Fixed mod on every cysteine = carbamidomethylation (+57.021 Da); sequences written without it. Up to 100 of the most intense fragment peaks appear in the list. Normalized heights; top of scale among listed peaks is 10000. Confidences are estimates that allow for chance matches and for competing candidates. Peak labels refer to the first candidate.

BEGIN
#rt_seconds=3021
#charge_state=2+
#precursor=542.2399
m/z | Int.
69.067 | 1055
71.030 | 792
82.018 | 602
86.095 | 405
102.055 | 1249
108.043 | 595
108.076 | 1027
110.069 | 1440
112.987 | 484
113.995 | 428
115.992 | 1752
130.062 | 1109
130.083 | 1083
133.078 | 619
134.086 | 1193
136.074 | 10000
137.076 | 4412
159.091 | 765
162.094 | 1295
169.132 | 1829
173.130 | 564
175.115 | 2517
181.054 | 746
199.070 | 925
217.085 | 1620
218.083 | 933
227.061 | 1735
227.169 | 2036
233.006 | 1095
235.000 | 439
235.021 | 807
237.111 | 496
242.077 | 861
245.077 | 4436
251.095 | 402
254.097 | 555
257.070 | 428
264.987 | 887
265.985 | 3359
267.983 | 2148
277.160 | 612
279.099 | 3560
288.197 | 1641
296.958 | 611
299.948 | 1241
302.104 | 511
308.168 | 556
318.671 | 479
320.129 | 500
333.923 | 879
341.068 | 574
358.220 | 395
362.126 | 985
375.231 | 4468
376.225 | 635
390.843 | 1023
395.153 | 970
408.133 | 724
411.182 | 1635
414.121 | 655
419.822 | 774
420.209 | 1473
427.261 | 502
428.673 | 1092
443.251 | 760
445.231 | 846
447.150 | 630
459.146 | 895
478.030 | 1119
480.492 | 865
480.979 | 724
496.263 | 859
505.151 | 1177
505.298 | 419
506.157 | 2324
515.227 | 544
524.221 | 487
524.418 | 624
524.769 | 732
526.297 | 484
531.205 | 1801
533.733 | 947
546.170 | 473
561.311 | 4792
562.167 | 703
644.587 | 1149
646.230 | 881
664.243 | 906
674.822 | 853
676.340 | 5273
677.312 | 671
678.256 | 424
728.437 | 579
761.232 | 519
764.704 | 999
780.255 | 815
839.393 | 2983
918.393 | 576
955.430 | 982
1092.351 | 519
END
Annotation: 175.115 y1, 288.197 y2, 375.231 y3, 561.311 y4, 676.340 y5, 839.393 y6, 420.209 y6^2, 245.077 b2, 408.133 b3, 227.061 b2-H2O, 505.151 b4-H2O, 102.055 a1, 217.085 a2, 533.733 precursor-NH3^2, 86.095 imm(L/I), 136.074 imm(Y), 159.091 imm(W)
Call: EDYDWSIR [0.90]
Modified residues: none
Formula: C48H66N12O17
Theoretical neutral mass: 1082.4669 Da
Intensity explained: 37%
Cleavages seen: 6 of 7
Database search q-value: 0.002
Source protein: Uncharacterized protein (HFX_0892, I3R303)
Protein positions: 177-184
Organism: Haloferax mediterranei
Measured neutral mass: 1082.465 Da

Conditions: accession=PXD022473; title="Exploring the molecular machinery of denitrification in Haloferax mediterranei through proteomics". The biological material was derived from Haloferax mediterranei ATCC 33500. Enzyme: trypsin. Dissociation method: CID.